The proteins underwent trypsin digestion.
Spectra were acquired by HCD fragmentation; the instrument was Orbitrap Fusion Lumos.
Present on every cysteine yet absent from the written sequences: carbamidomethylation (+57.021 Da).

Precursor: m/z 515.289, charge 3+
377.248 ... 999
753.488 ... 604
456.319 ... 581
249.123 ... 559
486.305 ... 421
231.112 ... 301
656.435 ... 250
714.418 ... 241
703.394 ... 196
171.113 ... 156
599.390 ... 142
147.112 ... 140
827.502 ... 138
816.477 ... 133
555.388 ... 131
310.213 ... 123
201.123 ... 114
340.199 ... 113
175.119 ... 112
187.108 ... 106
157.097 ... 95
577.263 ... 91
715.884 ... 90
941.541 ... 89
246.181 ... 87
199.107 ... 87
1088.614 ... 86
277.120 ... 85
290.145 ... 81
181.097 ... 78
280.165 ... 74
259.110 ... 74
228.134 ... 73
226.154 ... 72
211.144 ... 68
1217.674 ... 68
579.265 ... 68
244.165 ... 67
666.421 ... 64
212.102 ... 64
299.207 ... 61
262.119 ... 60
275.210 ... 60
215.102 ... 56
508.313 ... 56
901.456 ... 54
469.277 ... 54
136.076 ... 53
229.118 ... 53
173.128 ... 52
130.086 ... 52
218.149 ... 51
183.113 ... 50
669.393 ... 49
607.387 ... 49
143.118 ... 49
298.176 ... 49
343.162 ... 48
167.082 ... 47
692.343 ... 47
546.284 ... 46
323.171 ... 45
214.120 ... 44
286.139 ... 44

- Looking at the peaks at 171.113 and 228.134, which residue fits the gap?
  The separation is 57.021, consistent with glycine (G) at residue mass 57.021.

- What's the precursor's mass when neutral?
  It is 1542.845 Da, since (m/z − 1.00728) × 3 gives that value.

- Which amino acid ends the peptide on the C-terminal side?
  Lysine, symbol K.

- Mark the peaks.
  130.086: y1-NH3, 143.118: a2, 147.112: y1, 171.113: b2, 214.120: internal-GGV, 228.134: b3, 275.210: y2, 286.139: internal-GVE, 340.199: internal-PNK, 343.162: internal-NID, 469.277: y4-NH3, 486.305: y4, 599.390: y5, 714.418: y6, 715.884: y13++, 827.502: y7, 941.541: y8, 1088.614: y9, 1217.674: y10

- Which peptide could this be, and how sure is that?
  LGGVEFNIDLPNKK (prob. 99%)

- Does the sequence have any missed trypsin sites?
  Number missed: 1, directly after K13.

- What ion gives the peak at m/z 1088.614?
  mz=1088.614; ion=y9; description=the last 9 residues (FNIDLPNKK), charge 1+

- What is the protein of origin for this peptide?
  Copper transport protein ATOX1 (Atox1, O08997), residues 26 to 39.

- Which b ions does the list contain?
  b2 and b3.